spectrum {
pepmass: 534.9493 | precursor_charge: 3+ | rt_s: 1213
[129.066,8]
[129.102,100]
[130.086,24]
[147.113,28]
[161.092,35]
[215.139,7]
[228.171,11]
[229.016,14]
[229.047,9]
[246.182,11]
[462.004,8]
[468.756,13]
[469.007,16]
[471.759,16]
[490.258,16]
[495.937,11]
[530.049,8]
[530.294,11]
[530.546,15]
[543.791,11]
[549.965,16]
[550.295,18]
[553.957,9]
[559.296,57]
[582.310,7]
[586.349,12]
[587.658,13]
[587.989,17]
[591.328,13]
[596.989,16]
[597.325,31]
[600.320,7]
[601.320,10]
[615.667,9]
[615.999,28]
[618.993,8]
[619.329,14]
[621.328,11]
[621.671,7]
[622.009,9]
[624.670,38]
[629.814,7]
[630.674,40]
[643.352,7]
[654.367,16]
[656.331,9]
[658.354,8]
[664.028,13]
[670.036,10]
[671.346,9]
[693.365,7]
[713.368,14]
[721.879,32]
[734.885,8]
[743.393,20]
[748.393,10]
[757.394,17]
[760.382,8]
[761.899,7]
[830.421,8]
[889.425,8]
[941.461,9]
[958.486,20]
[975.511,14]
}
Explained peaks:
y2	161.092
y8	760.382
y9	889.425
b2	228.171
b5	586.349
b8	958.486
b9 2+	543.791
b12 2+	693.365
b13 2+	721.879
b14 2+	757.394
b8-NH3	941.461
b10-H2O 2+	591.328
b13-NH3 2+	713.368
b14-H2O 2+	748.393
Assignment: KVKETQEDKLEGGAA
Conf.: firm
PTMs: none
Formula: C67H115N19O26
Error: +0.0 ppm
From protein: Band 4.1-like protein 2 (EPB41L2, O43491)
Protein's organism: Homo sapiens
Residues the ladder does not order: K1-V2, K3-T5, L10-G12

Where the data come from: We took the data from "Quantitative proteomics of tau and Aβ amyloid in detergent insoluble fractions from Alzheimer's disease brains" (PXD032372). The sample material stems from Homo sapiens. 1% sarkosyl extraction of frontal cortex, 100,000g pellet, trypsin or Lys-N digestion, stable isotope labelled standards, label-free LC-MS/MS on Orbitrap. Conditions of this sample: material: frontal cortex; clinical group: Alzheimer's disease. Enzyme used for proteolysis: Lys-N. MS/MS on Orbitrap Eclipse, fragmentation by HCD.